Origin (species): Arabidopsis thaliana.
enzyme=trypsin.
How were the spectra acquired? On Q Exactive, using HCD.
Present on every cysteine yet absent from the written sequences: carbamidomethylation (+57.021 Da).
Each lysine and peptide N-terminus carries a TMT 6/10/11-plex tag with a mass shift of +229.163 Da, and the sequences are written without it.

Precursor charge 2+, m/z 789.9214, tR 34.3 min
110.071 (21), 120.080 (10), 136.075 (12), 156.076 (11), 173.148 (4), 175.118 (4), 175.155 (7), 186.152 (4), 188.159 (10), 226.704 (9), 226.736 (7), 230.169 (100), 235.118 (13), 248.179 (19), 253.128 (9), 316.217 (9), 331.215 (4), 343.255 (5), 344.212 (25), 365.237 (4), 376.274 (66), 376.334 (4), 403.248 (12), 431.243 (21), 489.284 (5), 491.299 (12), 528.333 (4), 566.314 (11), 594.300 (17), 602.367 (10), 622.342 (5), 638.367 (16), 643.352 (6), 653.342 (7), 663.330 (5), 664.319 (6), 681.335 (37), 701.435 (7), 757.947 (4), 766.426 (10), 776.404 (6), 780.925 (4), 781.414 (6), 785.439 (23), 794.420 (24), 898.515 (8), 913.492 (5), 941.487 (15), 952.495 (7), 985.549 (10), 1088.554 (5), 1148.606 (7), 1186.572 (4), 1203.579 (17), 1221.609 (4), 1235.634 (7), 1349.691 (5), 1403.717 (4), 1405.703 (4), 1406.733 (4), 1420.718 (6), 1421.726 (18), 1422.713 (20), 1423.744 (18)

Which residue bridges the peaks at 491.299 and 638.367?
The interval measures 147.068 and matches phenylalanine (F), residue mass 147.068.

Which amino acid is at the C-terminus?
Lysine, K.

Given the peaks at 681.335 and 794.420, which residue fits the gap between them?
gap=113.085; residue=leucine or isoleucine (L/I); residue mass=113.084

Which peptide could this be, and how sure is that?
NSYSIFFDK - very likely

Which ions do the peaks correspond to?
376.274 (y1), 491.299 (y2), 638.367 (y3), 785.439 (y4), 898.515 (y5), 985.549 (y6), 1148.606 (y7), 1235.634 (y8), 344.212 (b1), 431.243 (b2), 594.300 (b3), 681.335 (b4), 794.420 (b5), 941.487 (b6), 1088.554 (b7), 1203.579 (b8), 663.330 (b4-H2O), 776.404 (b5-H2O), 316.217 (a1), 403.248 (a2), 566.314 (a3), 653.342 (a4), 766.426 (a5), 913.492 (a6), 780.925 (precursor-H2O++), 781.414 (precursor-NH3++), 120.080 (F immonium), 136.075 (Y immonium), 230.169 (intact tag)

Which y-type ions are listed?
y1, y2, y3, y4, y5, y6, y7 and y8.